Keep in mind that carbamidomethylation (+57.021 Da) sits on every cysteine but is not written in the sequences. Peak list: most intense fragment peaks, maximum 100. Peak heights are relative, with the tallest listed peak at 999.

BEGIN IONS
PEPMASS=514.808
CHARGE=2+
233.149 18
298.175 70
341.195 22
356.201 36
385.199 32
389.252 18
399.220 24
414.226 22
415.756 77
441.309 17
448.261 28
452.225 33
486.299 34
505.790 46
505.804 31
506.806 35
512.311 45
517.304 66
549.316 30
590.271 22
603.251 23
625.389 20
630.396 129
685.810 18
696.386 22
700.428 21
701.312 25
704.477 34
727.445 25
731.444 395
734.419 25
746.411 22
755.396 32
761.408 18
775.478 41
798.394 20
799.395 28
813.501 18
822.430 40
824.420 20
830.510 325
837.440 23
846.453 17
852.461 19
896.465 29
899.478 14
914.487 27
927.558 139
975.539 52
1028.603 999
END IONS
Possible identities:
#1 TPVTLK[+86.0368]QR - 85%
#2 other - 15%
Share of listed intensity explained: 70%
Bond coverage: 5 of 7
Source protein: Lamina-associated polypeptide 2, isoforms beta/delta/epsilon/gamma (Tmpo, Q61029)
Protein positions: 207-214
Protein's organism: Mus musculus
Peak labels: 517.304 [y3], 630.396 [y4], 731.444 [y5], 830.510 [y6], 415.756 [y6 2+], 927.558 [y7], 298.175 [b3], 399.220 [b4], 512.311 [b5], 505.804 [prec-H2O 2+], 1028.603 [prec], 625.389 [int(PVTLK[+86.0368])]

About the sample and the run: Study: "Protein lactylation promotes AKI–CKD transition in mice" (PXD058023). Species sampled: Mus musculus. Experimental condition: material: kidney. Cleavage enzyme: trypsin. Run on timsTOF Pro. The software merged each recognised isotope cluster into one peak at charge 1.